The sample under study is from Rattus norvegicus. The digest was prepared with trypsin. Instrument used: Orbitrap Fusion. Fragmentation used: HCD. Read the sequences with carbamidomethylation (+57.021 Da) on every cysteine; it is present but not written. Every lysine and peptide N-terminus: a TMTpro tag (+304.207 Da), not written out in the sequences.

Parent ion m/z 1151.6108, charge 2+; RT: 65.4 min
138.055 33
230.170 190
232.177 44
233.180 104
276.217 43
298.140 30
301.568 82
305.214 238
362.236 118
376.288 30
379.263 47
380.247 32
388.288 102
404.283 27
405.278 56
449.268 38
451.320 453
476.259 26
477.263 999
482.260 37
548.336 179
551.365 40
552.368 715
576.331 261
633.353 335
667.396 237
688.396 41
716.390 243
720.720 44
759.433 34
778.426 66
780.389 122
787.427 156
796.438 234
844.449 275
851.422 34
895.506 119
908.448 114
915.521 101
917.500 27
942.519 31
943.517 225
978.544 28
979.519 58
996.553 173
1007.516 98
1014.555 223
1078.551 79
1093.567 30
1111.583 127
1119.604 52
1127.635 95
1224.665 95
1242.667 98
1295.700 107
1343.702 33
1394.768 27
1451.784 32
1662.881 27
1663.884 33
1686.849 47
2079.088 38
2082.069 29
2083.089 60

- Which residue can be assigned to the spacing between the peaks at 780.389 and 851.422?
  The two peaks differ by 71.033; this matches alanine (A), residue mass 71.037.

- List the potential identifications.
  GDVGM[+15.9949]AGVAIDTVEDTK - 99%

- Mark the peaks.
  451.32: y1+ +K; 552.37: y2+ +T; 667.40: y3+ +D; 796.44: y4+ +E; 895.51: y5+ +V; 996.55: y6+ +T; 1111.58: y7+ +D; 1224.67: y8+ +I; 1295.70: y9+ +A; 1394.77: y10+ +V; 1451.78: y11+ +G; 362.24: b1+ +G; 477.26: b2+ +D; 576.33: b3+ +V; 633.35: b4+ +G; 780.39: b5+ +M[+15.9949]; 851.42: b6+ +A; 908.45: b7+ +G; 1007.52: b8+ +V; 1078.55: b9+ +A; 778.43: y4-H2O+; 978.54: y6-H2O+; 979.52: y6-NH3+; 1093.57: y7-H2O+; 1662.88: y14-CH4SO+; 716.39: b5-CH4SO+; 787.43: b6-CH4SO+; 844.45: b7-CH4SO+; 943.52: b8-CH4SO+; 1014.56: b9-CH4SO+; 1127.64: b10-CH4SO+; 1242.67: b11-CH4SO+; 1686.85: b15-CH4SO+; 449.27: a2+; 548.34: a3+; 1119.60: p-CH4SO++; 305.21: tag ion; 1663.88: y14-CH4SO+ iso1

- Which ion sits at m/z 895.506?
  The peak at m/z 895.506 belongs to y5+, i.e. the last 5 residues (VEDTK), charge 1+.

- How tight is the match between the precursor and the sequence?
  The error is +2.2 ppm relative to the theoretical m/z of 1151.6082.

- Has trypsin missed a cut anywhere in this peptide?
  The peptide contains none.